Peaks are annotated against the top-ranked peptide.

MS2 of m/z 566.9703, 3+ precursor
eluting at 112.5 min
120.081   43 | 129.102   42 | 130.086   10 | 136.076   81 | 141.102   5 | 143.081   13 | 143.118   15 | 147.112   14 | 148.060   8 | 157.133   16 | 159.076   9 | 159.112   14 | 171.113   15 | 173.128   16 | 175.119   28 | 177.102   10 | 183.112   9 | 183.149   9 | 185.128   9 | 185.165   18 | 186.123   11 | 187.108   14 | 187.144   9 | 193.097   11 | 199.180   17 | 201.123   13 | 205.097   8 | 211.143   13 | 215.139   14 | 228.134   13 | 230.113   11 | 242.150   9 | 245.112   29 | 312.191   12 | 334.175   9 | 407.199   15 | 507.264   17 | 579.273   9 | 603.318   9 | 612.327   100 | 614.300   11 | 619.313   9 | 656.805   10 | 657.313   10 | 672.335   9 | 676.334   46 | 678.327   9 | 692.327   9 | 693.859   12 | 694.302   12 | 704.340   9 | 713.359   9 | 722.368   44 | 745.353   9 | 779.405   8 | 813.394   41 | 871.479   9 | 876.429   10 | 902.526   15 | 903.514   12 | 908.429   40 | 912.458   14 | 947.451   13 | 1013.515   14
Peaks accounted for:
mz,ion
612.327,y12²⁺
136.076,imm Y
676.334,y7
722.368,y14²⁺
813.394,y8
175.119,y1
507.264,y10²⁺
173.128,int(TV-CO)
157.133,int(AI-CO)
143.118,int(IG-CO)
171.113,int(IG)
407.199,y8²⁺
912.458,y9
1013.515,y10
215.139,int(LT)
143.081,b2
211.143,int(PL)
201.123,int(TV)
312.191,int(PLT)
693.859,y13²⁺
230.113,int(QT)
334.175,int(IGY)
713.359,y14-H2O²⁺
603.318,y12-H2O²⁺
187.144,int(LT-CO)
183.149,int(PL-CO)
183.112,int(TV-H2O)
185.128,int(AI)
159.076,int(GT)
242.150,int(AIG)
619.313,y6
Peptide call: AAIGYPLTVHGTGGQTR
Estimated probability: 99%
PTMs: none
Mass error: +2.4 ppm
Cleavages seen: 10 of 16
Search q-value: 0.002
Specificity: one end was not made by the enzyme

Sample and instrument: Conditions of this sample: organism: Synechococcus; treatment: cyanophage infection. Digestion protease: trypsin. Instrument: Q Exactive, HCD.